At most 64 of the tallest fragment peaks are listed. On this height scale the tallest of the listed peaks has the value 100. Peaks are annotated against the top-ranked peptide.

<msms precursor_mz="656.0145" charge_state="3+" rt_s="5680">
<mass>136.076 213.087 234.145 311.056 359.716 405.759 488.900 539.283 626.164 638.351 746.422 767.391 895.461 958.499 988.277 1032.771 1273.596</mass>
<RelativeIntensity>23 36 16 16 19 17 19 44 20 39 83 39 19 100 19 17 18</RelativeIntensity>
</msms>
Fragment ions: 234.145 -> y_2, 539.283 -> y_5, 638.351 -> y_6, 767.391 -> y_7, 895.461 -> y_8, 746.422 -> b_6, 958.499 -> b_8, 213.087 -> PD internal, 136.076 -> imm. Y
Peptide candidates:
1) ALRLYEPDIQEVFTGSK (prob. 90%)
Modifications: none; Elemental formula: C89H140N22O28; Calculated mass: 1965.0207 Da; Precursor mass error: +0.5 ppm; Share of listed intensity explained: 74%; Bond coverage: 7 of 16; Protein: Nucleolar protein 14 homolog (LOC113495399, A0A7E5VNI8); Position in protein: 915-931; Species: Trichoplusia ni; Observed mass: 1965.022 Da; Stretches of unproven order: A1-E6, P7-D8, F13-G15, S16-K17

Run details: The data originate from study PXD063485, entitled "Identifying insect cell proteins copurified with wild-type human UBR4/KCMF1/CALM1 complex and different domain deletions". Organism(s): Trichoplusia ni. Sample details: strain: High Five cells; material: purified recombinant human UBR4/KCMF1/CALM1 complex with copurified insect proteins; extract: HisTrap affinity and size-exclusion purification. The protease here was trypsin. Note that the data were acquired on Orbitrap Exploris 480 with HCD fragmentation.